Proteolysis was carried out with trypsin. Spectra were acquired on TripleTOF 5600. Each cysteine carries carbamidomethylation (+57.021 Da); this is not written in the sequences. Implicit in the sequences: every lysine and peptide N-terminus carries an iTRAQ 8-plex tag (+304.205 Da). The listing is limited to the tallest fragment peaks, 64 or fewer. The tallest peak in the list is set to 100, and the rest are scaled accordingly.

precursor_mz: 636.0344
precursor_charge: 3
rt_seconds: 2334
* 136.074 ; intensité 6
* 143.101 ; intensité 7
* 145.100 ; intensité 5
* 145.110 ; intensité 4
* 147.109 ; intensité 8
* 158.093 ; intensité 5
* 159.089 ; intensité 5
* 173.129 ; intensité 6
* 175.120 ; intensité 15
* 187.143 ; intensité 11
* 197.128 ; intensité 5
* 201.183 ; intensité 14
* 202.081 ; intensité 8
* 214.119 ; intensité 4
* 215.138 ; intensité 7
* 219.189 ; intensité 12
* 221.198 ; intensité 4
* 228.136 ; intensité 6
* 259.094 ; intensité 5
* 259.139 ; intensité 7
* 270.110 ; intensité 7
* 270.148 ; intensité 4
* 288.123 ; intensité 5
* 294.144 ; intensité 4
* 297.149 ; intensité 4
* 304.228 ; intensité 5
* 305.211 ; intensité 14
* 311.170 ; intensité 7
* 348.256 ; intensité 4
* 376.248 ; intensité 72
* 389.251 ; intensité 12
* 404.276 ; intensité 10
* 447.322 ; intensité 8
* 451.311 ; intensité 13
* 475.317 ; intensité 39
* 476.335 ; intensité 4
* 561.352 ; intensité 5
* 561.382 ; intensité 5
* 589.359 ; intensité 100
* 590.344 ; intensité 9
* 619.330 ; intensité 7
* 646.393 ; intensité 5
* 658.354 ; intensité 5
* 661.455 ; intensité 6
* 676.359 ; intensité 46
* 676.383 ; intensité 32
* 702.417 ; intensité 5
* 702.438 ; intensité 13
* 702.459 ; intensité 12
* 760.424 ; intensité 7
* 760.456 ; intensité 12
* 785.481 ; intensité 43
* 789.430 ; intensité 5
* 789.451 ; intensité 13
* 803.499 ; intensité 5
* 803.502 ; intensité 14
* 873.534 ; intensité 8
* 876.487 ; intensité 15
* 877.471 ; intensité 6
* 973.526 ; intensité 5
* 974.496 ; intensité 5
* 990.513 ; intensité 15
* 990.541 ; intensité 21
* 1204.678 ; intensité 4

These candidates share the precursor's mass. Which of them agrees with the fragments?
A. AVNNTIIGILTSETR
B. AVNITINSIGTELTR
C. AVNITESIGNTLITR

Best fit: B

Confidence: 0.99
Fragment matches:
158.093 y1-NH3
175.120 y1
187.143 IT-CO internal
197.128 IT-H2O internal
202.081 NS internal
214.119 VN internal
215.138 IT internal
259.139 y2-NH3
305.211 cleaved tag
348.256 a1
376.248 b1
389.251 y3
447.322 a2
475.317 b2
589.359 b3
619.330 y5
658.354 y6-H2O
676.359 y6
702.438 b4
785.481 b5-H2O
789.451 y7
803.499 b5
876.487 y8
990.513 y9